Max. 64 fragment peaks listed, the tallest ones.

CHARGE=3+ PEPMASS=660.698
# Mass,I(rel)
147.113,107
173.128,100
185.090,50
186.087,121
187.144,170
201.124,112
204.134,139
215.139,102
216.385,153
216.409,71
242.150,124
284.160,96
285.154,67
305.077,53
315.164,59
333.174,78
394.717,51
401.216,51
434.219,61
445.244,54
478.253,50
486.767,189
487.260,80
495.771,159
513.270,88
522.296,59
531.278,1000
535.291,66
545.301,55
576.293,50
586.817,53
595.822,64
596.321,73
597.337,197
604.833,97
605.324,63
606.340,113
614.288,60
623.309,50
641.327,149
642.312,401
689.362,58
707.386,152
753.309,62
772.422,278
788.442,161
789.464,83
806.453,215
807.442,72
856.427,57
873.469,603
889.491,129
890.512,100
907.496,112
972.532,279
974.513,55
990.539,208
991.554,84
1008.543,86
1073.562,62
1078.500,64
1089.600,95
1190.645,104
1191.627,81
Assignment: ANVIHATVTTVTLQPTEGK
Assignment confidence: secure
Other possibilities: none close
Modifications: none | Elemental formula: C86H146N24O29 | Monoisotopic mass: 1979.0688 Da | Explained intensity: 80% | Backbone bonds with an ion: 15 of 18 | Protein: Prenylcysteine oxidase 1-like (PCYOX1L, Q0P5H1) | Residues: 258-276 | Organism: Bos taurus | Precursor neutral mass: 1979.072 Da | Order not fixed by the main ion series: A1-N2, I4-H5, L13-Q14
Peak identities:
531.278 y5
873.469 y8
642.312 y6-17
972.532 y9
772.422 y7
806.453 b8
990.539 b10-18
486.767 y9^2+
187.144 int TL-28
788.442 b8-18
495.771 b10-18^2+
707.386 b7
641.327 y6-18
204.134 y2
889.491 b9-18
242.150 int LQ
186.087 b2
606.340 b6
201.124 int TV
907.496 b9
147.113 y1
1190.645 b12-18
215.139 int TL
173.128 int TV-28
604.833 b12^2+
1089.600 b11-18
513.270 y5-18
1008.543 b10
1191.627 b12-17
333.174 y3
596.321 b12-17^2+
285.154 b3
535.291 b5
595.822 b12-18^2+
434.219 y4
315.164 y3-18
689.362 b7-18
856.427 y8-17
545.301 b11-18^2+
445.244 b9-18^2+
394.717 b8-18^2+
478.253 y9-17^2+

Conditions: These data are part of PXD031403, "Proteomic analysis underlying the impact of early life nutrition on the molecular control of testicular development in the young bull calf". Taxonomy: Bos taurus. Holstein bull calves were fed a high or moderate plane of nutrition for the first 12 weeks of life. Testes parenchyma proteomes were compared to see how early life nutrition affects testicular development. Digestion was done with trypsin. Instrument and fragmentation method: Q Exactive, HCD.